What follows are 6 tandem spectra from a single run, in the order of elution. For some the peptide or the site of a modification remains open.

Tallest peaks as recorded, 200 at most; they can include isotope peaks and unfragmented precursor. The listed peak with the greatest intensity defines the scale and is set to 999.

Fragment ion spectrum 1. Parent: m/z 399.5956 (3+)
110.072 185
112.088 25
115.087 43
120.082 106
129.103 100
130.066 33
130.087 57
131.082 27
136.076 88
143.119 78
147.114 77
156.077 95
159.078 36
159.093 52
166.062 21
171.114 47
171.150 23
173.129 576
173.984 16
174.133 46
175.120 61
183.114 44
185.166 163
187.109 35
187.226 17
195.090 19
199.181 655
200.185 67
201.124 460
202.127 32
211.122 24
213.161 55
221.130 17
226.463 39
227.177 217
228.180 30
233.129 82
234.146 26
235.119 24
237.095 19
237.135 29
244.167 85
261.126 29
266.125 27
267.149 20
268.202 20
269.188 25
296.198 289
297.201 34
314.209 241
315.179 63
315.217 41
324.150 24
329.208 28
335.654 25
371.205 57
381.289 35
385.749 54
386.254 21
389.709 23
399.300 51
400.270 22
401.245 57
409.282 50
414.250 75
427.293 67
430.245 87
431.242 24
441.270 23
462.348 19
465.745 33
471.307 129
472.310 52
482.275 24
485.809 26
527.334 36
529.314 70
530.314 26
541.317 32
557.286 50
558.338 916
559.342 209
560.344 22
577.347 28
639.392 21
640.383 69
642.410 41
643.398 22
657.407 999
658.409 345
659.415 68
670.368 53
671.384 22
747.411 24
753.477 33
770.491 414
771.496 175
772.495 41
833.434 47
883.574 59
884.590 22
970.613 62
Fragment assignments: y1 +K (147.11) | y2 +P (244.17) | y4 +AR (471.31) | y5 +S (558.34) | y6 +V (657.41) | y6 2+ (329.21) | y7 +I (770.49) | y7 2+ (385.75) | y8 +L (883.57) | y9 +S (970.61) | y9 2+ (485.81) | b2 +IL (227.18) | b3 +S (314.21) | b4 +L (427.29) | y1-H2O (129.10) | y1-NH3 (130.09) | y5-NH3 (541.32) | y6-H2O (639.39) | y6-NH3 (640.38) | b3-H2O (296.20) | b4-H2O (409.28) | a2 (199.18) | a4 (399.30) | internal SA-CO (131.08) | internal SA (159.08) | internal LS-CO (173.13) | internal LS-H2O (183.11) | internal IV-CO (185.17) | internal VS (187.11) | internal LS (201.12) | internal IV (213.16) | internal SAR (315.18) | internal VSAR (414.25) | immonium R-NH3 (112.09) | internal LS-CO isotope (174.13) | a2 isotope (200.19) | internal LS isotope (202.13) | b2 isotope (228.18) | b3-H2O isotope (297.20) | y7 2+ isotope (386.25) | y4 isotope (472.31) | y5 isotope (559.34) | y5 2nd isotope (560.34) | y6 isotope (658.41) | y6 2nd isotope (659.42) | y7 isotope (771.50) | y7 2nd isotope (772.50)
Best candidate: ILSLIVSARPK
Confidence: 99%
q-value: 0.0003
Observed mass: 1195.765 Da

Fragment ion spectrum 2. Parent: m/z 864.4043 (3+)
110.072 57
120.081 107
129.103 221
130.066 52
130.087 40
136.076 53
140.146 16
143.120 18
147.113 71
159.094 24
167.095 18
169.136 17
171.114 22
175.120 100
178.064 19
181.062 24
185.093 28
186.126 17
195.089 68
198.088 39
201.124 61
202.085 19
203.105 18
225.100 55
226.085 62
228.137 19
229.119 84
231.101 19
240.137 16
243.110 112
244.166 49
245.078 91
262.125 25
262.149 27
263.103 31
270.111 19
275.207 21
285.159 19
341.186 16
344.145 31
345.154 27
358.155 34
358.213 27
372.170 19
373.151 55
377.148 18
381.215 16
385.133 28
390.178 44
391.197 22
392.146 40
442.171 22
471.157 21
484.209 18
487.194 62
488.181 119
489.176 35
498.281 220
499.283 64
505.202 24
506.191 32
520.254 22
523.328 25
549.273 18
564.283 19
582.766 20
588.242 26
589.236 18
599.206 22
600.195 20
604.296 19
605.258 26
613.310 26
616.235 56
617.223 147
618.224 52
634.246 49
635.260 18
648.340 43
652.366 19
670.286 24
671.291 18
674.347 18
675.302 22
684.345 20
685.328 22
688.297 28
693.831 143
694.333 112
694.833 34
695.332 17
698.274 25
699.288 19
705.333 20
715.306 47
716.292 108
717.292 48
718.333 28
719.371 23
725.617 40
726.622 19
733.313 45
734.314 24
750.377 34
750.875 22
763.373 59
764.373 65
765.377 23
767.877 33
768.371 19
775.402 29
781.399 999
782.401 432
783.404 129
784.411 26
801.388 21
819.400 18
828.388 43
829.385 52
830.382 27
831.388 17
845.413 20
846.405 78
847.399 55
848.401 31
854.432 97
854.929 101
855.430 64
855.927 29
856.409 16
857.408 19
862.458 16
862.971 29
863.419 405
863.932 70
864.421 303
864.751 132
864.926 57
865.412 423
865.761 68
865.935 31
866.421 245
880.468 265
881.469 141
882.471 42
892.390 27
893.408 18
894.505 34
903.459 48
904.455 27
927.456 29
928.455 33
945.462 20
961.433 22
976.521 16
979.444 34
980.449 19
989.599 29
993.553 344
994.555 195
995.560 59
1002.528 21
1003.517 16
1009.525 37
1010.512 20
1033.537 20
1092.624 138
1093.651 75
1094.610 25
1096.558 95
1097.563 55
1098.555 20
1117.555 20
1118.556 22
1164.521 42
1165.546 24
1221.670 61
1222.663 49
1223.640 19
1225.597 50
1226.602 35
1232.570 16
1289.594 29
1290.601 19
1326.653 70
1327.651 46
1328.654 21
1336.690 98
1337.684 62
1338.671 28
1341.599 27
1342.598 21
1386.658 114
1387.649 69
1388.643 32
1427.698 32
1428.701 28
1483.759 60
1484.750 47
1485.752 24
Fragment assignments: y1 +K (147.11) | y2 +K (275.21) | y4 +TF (523.33) | y5 +E (652.37) | y7 +IE (894.51) | y8 +D (1009.53) | y9 +S (1096.56) | y10 +E (1225.60) | y10 2+ (613.31) | y11 +T (1326.65) | y12 +T (1427.70) | b5 (549.27) | b6 +V (648.34) | b7 +D (763.37) | b9 +ES (979.44) | b11 +NA (1164.52) | b11 2+ (582.77) | y1-H2O (129.10) | y1-NH3 (130.09) | y10-H2O 2+ (604.30) | b9-H2O (961.43) | b13-NH3 2+ (675.30) | internal VDE (344.15) | immonium F (120.08) | b9 isotope (980.45) | y9 isotope (1097.56) | y10 isotope (1226.60) | y11 isotope (1327.65) | y11 2nd isotope (1328.65) | y12 isotope (1428.70)
Best candidate: KTGDFVDESNATTESDIEETFKK
Confidence: 99%
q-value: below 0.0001
Observed mass: 2590.191 Da
Further peaks fit a co-eluting peptide: QNFDEVLVPADHVSR (2+), giving y1 (175.12) | b2 (243.11) | b3 (390.18) | y4 (498.28) | b5 (634.25) | y6 (684.35) | y7 (781.40) | b7 (846.41) | y8 (880.47) | y9 (993.55) | y10 (1092.62) | y11 (1221.67) | y12 (1336.69) | y13 (1483.76)

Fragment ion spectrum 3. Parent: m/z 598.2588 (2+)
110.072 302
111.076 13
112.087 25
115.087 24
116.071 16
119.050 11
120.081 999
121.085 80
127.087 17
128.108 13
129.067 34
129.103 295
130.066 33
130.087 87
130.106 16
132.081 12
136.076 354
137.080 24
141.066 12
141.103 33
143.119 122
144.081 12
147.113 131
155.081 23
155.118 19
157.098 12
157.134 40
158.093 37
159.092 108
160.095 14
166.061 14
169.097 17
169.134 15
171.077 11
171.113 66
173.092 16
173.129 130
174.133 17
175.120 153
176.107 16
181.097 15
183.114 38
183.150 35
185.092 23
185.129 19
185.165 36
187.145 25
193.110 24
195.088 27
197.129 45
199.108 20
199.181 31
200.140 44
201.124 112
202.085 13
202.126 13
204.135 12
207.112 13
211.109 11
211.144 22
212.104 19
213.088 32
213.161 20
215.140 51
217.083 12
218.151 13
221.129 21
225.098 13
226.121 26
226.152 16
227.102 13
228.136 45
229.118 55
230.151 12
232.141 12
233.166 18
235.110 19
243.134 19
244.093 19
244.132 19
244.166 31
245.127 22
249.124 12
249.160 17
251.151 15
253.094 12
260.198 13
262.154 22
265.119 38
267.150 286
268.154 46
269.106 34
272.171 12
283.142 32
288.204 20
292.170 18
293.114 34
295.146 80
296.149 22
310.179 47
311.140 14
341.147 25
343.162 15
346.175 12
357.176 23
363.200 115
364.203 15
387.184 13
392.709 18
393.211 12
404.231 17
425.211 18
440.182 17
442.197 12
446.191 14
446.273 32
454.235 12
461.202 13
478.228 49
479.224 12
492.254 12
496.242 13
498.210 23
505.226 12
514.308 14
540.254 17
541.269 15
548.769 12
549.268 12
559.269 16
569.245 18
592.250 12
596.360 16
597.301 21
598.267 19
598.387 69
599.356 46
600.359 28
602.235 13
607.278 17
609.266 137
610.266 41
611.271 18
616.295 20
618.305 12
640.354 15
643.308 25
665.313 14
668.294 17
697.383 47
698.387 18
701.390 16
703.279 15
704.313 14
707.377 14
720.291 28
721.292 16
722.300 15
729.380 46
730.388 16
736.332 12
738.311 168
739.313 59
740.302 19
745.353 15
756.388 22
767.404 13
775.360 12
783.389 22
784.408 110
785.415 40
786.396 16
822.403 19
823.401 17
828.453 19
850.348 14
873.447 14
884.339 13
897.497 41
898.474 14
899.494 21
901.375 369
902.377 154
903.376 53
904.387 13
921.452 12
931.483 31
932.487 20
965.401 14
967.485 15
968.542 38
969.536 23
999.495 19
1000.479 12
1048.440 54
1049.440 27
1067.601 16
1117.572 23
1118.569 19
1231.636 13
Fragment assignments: y1 +R (175.12) | y2 +S (262.15) | y3 +T (363.20) | y4 +D (478.23) | y5 +M (609.27) | y6 +E (738.31) | y7 +Y (901.38) | y8 +F (1048.44) | b2 +FF (295.15) | y1-NH3 (158.09) | y2-NH3 (245.13) | y3-NH3 (346.18) | y4-NH3 (461.20) | b4-H2O (569.25) | a2 (267.15) | internal DT (217.08) | internal YE-CO (265.12) | internal YE (293.11) | internal FY (311.14) | internal FYE (440.18) | immonium R-NH3 (112.09) | immonium F (120.08) | immonium Y (136.08) | immonium F isotope (121.09) | immonium Y isotope (137.08) | a2 isotope (268.15) | b2 isotope (296.15) | y3 isotope (364.20) | y5 isotope (610.27) | y5 2nd isotope (611.27) | y6 isotope (739.31) | y7 isotope (902.38) | y7 2nd isotope (903.38) | y8 isotope (1049.44)
Best candidate: FFYEMDTSR
Confidence: 99%
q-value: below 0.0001
Observed mass: 1194.503 Da

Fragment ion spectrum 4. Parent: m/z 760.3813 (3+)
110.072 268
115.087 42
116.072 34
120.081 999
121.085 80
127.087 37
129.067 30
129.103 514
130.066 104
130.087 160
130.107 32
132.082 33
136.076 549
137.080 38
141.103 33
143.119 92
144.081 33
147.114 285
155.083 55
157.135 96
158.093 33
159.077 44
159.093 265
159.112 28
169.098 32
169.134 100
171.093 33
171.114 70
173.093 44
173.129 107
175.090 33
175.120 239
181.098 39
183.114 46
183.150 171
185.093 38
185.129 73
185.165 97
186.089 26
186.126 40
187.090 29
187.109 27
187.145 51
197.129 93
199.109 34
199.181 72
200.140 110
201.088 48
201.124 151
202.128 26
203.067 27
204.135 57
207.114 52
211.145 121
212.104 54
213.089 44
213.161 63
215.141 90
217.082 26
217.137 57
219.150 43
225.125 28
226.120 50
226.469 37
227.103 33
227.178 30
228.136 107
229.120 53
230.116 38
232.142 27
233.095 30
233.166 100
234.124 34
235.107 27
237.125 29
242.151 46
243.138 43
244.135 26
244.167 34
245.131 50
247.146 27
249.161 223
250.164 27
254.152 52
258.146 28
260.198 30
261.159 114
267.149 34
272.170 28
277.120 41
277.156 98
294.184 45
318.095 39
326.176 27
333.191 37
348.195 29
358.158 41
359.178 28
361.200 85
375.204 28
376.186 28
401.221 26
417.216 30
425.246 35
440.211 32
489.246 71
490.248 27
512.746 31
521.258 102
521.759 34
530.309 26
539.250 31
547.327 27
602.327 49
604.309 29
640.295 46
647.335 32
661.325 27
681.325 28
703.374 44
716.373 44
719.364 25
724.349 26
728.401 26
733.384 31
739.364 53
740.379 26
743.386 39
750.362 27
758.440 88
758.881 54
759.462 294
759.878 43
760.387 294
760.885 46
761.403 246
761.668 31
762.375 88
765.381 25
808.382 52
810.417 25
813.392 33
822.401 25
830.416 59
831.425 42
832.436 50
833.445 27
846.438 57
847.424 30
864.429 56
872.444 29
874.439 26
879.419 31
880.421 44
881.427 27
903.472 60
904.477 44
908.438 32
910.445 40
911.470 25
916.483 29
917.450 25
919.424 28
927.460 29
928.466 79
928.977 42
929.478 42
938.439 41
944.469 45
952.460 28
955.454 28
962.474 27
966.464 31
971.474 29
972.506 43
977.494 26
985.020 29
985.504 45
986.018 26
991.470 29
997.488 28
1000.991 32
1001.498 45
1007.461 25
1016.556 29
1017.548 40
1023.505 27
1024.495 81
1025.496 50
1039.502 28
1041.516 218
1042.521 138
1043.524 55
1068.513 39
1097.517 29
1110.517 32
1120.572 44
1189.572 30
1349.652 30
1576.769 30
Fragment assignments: y1 +K (147.11) | y2 +G (204.14) | y3 +G (261.16) | y4 +N (375.20) | y5 +N (489.25) | y5 2+ (245.13) | y6 +L (602.33) | y7 +N (716.37) | y8 +N (830.42) | y9 +N (944.47) | y10 +P (1041.52) | y10 2+ (521.26) | y18 2+ (966.46) | b2 +YI (277.16) | b3 +A (348.20) | b7 (733.38) | b8 +M (864.43) | y1-H2O (129.10) | y1-NH3 (130.09) | y2-H2O (186.13) | y2-NH3 (187.11) | y3-NH3 (244.14) | y8-NH3 (813.39) | y10-NH3 (1024.50) | y10-NH3 2+ (512.75) | y14-NH3 2+ (765.38) | y15-NH3 2+ (822.40) | b4-H2O (417.22) | b5-H2O (530.31) | b8-H2O (846.44) | a2 (249.16) | parent 3+ (760.39) | internal NML (359.18) | immonium F (120.08) | immonium Y (136.08) | immonium F isotope (121.09) | y1-H2O isotope (130.11) | immonium Y isotope (137.08) | a2 isotope (250.16) | y5 isotope (490.25) | y10 2+ isotope (521.76) | y8 isotope (831.43) | y10-NH3 isotope (1025.50) | y10 isotope (1042.52) | y10 2nd isotope (1043.52)
Best candidate: YIASIANMLNFPNNNLNNGGK
Confidence: 99%
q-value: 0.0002
Observed mass: 2278.122 Da

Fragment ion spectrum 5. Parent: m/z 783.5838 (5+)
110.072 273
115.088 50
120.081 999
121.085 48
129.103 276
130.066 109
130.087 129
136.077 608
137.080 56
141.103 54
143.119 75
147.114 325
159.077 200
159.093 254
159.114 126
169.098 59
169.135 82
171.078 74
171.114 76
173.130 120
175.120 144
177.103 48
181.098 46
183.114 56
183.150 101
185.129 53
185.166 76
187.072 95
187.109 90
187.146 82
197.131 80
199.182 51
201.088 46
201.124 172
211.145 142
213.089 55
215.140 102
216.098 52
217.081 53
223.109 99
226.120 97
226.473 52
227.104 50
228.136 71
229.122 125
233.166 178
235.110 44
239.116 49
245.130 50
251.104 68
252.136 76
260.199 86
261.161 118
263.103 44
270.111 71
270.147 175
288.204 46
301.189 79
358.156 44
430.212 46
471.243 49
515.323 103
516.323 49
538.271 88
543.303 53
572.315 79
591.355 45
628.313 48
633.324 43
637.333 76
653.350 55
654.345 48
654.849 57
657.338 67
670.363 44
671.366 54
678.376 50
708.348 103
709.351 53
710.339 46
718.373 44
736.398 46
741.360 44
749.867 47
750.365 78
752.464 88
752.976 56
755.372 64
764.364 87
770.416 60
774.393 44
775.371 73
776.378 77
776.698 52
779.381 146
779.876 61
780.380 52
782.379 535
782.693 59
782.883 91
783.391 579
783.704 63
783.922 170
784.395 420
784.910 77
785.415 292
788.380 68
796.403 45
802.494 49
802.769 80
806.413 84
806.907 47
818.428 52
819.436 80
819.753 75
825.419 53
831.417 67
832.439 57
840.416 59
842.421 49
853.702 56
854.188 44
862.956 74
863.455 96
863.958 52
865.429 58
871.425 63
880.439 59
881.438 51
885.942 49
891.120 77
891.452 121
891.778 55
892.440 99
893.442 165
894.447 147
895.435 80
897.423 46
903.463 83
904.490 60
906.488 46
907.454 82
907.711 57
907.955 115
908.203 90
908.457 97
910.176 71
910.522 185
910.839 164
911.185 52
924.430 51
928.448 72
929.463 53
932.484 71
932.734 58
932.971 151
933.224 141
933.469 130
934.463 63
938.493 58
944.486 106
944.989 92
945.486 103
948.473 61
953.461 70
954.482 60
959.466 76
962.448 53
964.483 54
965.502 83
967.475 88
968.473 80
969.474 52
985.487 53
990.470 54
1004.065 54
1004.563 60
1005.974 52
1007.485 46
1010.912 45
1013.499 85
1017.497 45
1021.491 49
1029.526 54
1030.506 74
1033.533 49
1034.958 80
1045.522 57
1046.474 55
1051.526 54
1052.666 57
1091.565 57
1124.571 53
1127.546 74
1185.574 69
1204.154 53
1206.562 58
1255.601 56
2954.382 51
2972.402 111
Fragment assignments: y1 +R (175.12) | y5 (633.32) | y7 +PY (893.44) | y8 +H (1030.51) | y9 +P (1127.55) | y11 2+ +AG (628.31) | y14 2+ +GSV (749.87) | y15 2+ +L (806.41) | y16 2+ +I (862.96) | y17 2+ +Y (944.49) | b2 +DA (187.07) | y14-NH3 2+ (741.36) | b3-H2O (270.11) | a2 (159.08) | immonium H (110.07) | immonium Y (136.08) | immonium W (159.09) | immonium Y isotope (137.08) | y14 2+ isotope (750.37) | y16 2+ isotope (863.46) | y16 2+ 2nd isotope (863.96) | y7 isotope (894.45) | y17 2+ isotope (944.99) | y17 2+ 2nd isotope (945.49)
Best candidate: DATSEAIRDWVTNVETTHYILGSVAGPHPYPMMVR
Confidence: 60%
Observed mass: 3912.883 Da

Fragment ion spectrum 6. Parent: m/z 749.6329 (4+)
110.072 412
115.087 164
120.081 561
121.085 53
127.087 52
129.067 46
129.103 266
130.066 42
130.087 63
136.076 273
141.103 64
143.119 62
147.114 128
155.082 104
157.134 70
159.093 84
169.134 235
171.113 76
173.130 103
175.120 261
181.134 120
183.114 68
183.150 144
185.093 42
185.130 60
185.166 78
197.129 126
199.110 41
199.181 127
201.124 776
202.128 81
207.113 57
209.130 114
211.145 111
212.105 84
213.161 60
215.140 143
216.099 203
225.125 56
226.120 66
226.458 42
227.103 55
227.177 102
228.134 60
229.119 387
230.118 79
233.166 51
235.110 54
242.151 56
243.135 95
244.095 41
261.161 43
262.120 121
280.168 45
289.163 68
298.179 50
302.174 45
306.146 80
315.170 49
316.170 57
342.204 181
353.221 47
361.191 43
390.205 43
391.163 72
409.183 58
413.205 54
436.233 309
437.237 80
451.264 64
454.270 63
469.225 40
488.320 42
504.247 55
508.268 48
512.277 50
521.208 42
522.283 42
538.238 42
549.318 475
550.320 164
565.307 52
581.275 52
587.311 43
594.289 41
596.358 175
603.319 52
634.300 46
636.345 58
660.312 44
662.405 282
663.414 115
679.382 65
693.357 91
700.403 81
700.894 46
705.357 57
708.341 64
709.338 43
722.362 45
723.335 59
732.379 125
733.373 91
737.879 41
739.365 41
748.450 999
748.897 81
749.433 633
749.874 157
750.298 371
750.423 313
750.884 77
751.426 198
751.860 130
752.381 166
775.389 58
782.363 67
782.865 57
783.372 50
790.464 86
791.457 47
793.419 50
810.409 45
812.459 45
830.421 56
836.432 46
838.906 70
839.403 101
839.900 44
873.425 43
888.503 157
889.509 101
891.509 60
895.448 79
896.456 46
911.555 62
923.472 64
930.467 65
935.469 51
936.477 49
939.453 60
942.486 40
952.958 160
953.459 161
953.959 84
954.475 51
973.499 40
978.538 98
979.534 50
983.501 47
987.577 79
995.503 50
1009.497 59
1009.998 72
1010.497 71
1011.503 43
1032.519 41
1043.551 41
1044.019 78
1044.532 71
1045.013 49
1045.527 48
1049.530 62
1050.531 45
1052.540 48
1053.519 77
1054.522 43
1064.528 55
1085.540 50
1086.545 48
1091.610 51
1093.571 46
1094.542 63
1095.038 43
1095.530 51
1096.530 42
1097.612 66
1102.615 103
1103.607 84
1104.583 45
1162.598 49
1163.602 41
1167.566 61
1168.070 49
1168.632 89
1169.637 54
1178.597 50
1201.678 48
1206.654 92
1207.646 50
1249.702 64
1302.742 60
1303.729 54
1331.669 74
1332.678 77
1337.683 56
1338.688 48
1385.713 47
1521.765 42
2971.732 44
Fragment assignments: y1 +R (175.12) | y2 +N (289.16) | y3 +F (436.23) | y4 +L (549.32) | y5 +I (662.41) | y6 +Q (790.46) | y7 +T (891.51) | y8 +S (978.54) | y10 +DI (1206.65) | y11 +M (1337.68) | y12 2+ +H (737.88) | y18 2+ (1093.57) | b2 +DL (229.12) | b3 +L (342.20) | b13 (1521.77) | b15 2+ +HM (895.45) | b16 2+ +D (952.96) | b17 2+ +I (1009.50) | b20 2+ +STQ (1167.57) | b13-H2O 2+ (752.38) | b18-H2O 2+ (1044.02) | b19-H2O 2+ (1094.54) | a2 (201.12) | internal LL-CO (199.18) | internal QD-CO (216.10) | internal LL (227.18) | internal NI (228.13) | internal LF-CO (233.17) | internal LQ (242.15) | internal QD (244.10) | internal LF (261.16) | internal FN (262.12) | internal IST (302.17) | internal LMSH (469.23) | immonium H (110.07) | immonium F (120.08) | immonium F isotope (121.09) | a2 isotope (202.13) | y3 isotope (437.24) | y4 isotope (550.32) | y5 isotope (663.41) | b16 2+ isotope (953.46) | b16 2+ 2nd isotope (953.96) | y8 isotope (979.53) | b17 2+ isotope (1010.00) | b17 2+ 2nd isotope (1010.50) | b19-H2O 2+ isotope (1095.04) | b19-H2O 2+ 2nd isotope (1095.53) | b20 2+ isotope (1168.07) | y11 isotope (1338.69)
Best candidate: DLLLMSHLQDNIQHMDISTQILFNR
Confidence: 99%
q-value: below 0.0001
Observed mass: 2994.502 Da

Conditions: The proteins had been digested by trypsin. The fragmentation method was HCD.